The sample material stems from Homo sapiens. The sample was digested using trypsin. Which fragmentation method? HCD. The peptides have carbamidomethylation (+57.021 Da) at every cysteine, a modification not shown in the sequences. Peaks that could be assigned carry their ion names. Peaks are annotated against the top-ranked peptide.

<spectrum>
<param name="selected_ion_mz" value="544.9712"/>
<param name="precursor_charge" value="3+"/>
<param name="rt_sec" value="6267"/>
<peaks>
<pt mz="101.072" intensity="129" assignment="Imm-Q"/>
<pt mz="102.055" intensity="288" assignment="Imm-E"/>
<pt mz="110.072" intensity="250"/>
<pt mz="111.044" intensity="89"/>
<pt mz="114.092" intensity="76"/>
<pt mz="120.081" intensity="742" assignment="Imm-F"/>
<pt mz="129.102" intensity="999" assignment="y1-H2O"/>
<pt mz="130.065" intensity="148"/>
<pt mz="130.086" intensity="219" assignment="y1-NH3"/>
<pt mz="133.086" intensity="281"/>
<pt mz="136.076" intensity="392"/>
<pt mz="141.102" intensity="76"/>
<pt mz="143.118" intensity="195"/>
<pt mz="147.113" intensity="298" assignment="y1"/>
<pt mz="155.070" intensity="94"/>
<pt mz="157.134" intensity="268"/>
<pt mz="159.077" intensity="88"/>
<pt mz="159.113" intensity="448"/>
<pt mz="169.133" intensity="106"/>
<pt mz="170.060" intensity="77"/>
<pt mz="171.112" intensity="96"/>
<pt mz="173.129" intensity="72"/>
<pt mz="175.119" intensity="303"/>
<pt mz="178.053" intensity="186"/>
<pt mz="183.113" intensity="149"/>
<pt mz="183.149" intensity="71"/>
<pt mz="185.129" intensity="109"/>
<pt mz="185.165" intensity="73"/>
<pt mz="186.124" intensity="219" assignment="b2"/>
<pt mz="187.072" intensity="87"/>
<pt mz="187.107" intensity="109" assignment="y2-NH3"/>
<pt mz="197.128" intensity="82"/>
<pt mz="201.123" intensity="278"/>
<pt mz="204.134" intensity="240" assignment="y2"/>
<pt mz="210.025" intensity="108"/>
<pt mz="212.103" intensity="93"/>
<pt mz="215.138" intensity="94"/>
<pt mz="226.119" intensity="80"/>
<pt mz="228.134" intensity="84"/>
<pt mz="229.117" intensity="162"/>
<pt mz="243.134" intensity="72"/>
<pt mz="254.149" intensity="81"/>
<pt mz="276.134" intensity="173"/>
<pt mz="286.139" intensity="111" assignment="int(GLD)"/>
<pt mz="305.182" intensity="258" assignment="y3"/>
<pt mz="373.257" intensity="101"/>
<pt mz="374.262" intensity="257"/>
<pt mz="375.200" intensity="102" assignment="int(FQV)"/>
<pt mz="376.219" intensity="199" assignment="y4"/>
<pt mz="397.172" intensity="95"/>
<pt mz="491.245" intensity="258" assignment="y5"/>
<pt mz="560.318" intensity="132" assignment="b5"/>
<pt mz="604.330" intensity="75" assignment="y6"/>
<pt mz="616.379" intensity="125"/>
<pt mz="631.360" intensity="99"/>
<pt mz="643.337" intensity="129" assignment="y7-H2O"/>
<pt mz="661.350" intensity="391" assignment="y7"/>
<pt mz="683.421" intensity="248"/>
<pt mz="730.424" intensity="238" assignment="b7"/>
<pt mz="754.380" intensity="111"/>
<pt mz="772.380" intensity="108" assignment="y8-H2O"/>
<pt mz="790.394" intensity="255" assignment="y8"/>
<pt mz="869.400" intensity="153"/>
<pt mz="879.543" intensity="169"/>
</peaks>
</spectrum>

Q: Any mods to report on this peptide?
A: Negative.

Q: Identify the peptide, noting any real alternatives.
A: GKFQVVAIEGLDATGK (0.99)

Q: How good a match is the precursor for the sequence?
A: The calculated m/z equals 544.9700; accordingly, the error equals +2.1 ppm.

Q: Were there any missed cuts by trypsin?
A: No cut occurred after K2, so the count is 1.

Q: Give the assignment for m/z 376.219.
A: At m/z 376.219 the ion is y4, which denotes the last 4 residues (ATGK), charge 1+.

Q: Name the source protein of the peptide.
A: UMP-CMP kinase 2, mitochondrial (CMPK2, Q5EBM0), residues 250 to 265.